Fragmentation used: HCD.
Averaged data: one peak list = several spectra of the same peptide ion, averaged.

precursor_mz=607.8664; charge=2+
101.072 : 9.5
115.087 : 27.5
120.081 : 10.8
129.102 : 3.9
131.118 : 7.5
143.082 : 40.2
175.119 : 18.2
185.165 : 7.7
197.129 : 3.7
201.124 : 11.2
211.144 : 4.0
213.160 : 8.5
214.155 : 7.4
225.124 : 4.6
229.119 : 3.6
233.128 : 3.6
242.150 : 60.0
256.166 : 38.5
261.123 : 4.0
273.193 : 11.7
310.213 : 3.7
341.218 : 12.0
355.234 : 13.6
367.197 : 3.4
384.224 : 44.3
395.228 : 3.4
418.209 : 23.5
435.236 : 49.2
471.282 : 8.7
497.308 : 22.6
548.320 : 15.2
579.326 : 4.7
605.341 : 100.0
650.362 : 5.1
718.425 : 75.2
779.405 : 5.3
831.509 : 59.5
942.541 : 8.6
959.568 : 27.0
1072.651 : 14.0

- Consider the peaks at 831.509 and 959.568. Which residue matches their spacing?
  Measured gap 128.059 versus residue mass 128.059: a match to glutamine (Q).

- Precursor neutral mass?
  By the relation M = (m/z − 1.00728) × 2, M is 1213.718 Da.

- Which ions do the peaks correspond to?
  175.119: y1 +R, 435.236: y3 +PY, 548.320: y4 +L, 605.341: y5 +G, 718.425: y6 +L, 831.509: y7 +L, 959.568: y8 +Q, 1072.651: y9 +L, 143.082: b1 +[Carbamyl]-V, 256.166: b2 +L, 384.224: b3 +Q, 497.308: b4 +L, 418.209: y3-NH3, 942.541: y8-NH3, 367.197: b3-NH3, 115.087: a1, 211.144: LP internal, 214.155: LQ-CO internal, 233.128: PY-CO internal, 242.150: LQ internal, 261.123: PY internal, 355.234: LQL internal, 101.072: immonium Q

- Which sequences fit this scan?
  [Carbamyl]-VLQLLGLPYR
Confidence in the match: high

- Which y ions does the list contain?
  y1, y3, y4, y5, y6, y7, y8 and y9.

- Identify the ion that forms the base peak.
  The ion y5 gives the peak at m/z 605.341; it corresponds to the last 5 residues (GLPYR), charge 1+.